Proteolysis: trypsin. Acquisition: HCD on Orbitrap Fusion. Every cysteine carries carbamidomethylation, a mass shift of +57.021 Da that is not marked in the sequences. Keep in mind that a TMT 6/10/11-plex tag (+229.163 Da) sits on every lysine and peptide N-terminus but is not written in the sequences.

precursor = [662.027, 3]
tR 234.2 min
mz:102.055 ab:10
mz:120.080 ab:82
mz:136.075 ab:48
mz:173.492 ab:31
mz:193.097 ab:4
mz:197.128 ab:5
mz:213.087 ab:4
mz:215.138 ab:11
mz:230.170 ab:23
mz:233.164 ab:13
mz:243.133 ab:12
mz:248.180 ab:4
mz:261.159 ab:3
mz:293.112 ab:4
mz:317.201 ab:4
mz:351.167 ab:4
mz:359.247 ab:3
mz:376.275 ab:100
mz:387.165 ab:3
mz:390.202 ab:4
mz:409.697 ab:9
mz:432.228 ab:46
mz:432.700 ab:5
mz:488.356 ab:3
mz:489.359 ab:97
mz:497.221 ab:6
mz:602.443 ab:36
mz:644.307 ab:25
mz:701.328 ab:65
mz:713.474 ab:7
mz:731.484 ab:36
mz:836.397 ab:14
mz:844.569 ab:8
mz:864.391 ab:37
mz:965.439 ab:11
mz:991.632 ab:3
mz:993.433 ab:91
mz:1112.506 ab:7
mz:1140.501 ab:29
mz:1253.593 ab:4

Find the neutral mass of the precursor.
1983.059 Da = 3 × (m/z − 1.00728).

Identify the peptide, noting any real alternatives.
SDPDGYEFLEILK, very high

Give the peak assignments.
376.275 [y1+] | 489.359 [y2+] | 602.443 [y3+] | 731.484 [y4+] | 844.569 [y5+] | 991.632 [y6+] | 317.201 [b1+] | 432.228 [b2+] | 644.307 [b4+] | 701.328 [b5+] | 864.391 [b6+] | 993.433 [b7+] | 1140.501 [b8+] | 1253.593 [b9+] | 359.247 [y1-NH3+] | 713.474 [y4-H2O+] | 836.397 [a6+] | 965.439 [a7+] | 1112.506 [a8+] | 213.087 [int DP] | 215.138 [int LE-CO] | 233.164 [int FL-CO] | 243.133 [int LE] | 261.159 [int FL] | 293.112 [int YE] | 390.202 [int EFL] | 102.055 [imm. E] | 120.080 [imm. F] | 136.075 [imm. Y] | 230.170 [cleaved tag]

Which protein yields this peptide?
Calsequestrin (A0A8D0UHZ0), residues 277 to 289; the same sequence is also encoded elsewhere (other genes: 17).

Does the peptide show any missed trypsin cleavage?
Zero.

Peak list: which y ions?
y1, y2, y3, y4, y5 and y6.